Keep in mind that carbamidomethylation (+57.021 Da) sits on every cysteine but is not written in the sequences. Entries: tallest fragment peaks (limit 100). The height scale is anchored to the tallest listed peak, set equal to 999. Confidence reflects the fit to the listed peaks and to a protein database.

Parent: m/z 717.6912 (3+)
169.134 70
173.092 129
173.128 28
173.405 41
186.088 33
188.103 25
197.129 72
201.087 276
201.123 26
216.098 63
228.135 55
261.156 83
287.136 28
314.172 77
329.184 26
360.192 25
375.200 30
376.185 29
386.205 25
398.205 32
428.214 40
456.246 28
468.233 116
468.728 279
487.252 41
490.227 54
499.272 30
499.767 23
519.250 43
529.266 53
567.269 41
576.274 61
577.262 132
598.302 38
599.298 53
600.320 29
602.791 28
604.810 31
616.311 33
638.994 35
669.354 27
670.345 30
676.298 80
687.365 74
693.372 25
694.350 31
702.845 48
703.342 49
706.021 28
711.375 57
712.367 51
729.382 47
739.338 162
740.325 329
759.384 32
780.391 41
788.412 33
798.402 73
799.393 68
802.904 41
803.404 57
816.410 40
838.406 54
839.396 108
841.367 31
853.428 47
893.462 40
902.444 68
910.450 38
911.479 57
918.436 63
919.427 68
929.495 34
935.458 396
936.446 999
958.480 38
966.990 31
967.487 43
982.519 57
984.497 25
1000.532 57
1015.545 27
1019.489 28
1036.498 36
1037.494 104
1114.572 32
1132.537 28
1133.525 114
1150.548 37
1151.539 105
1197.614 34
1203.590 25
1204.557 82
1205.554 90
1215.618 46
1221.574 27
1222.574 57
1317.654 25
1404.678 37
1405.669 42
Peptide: AELNTSLSLANTPVYSN(deam)NNK (confidence 0.65) or AELNTSLSLANTPVYSNN(deam)NK (confidence 0.30)
From protein: Periplasmic oligopeptide-binding protein (oppA, A0A0D8FXN5) | Protein's organism: Ferrimicrobium acidiphilum | Precursor neutral mass: 2150.052 Da
Ion assignments for the leading candidate: 169.134 PV-CO internal | 173.092 a2 | 173.128 SL-CO internal | 186.088 AN internal | 188.103 y3++ | 197.129 PV internal | 201.087 b2 | 201.123 SL internal | 216.098 NT internal | 228.135 LN internal | 261.156 y2 | 287.136 ANT internal | 314.172 b3 | 329.184 LNT internal | 360.192 PVY internal | 375.200 y3 | 386.205 SLAN internal | 428.214 b4 | 468.728 y8++ | 490.227 y4 | 519.250 y9++ | 529.266 b5 | 567.269 y10-H2O++ | 576.274 y10++ | 577.262 y5 | 602.791 y11-H2O++ | 676.298 PVYSN(deam)N internal | 702.845 y13-H2O++ | 703.342 y13-NH3++ | 711.375 b7-H2O | 729.382 b7 | 740.325 y6 | 759.384 y14-H2O++ | 788.412 a8 | 798.402 b8-H2O | 799.393 b8-NH3 | 802.904 y15-H2O++ | 803.404 y15-NH3++ | 816.410 b8 | 839.396 y7 | 853.428 y16-H2O++ | 910.450 y17-H2O++ | 911.479 b9-H2O | 918.436 y8-H2O | 919.427 y8-NH3 | 929.495 b9 | 936.446 y8 | 966.990 y18-H2O++ | 967.487 y18-NH3++ | 982.519 b10-H2O | 1000.532 b10 | 1019.489 y9-H2O | 1037.494 y9 | 1114.572 b11 | 1133.525 y10-H2O | 1151.539 y10 | 1197.614 b12-H2O | 1204.557 y11-H2O | 1205.554 y11-NH3 | 1215.618 b12 | 1222.574 y11 | 1317.654 y12-H2O | 1404.678 y13-H2O | 1405.669 y13-NH3

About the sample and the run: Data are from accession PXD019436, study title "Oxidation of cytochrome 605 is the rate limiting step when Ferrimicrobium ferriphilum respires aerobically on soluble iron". Sample organism: Ferrimicrobium acidiphilum DSM 19497. Sample details: strain: DSM 19497; material: cells. Protease for the digest: trypsin. These are HCD spectra acquired on Orbitrap Fusion.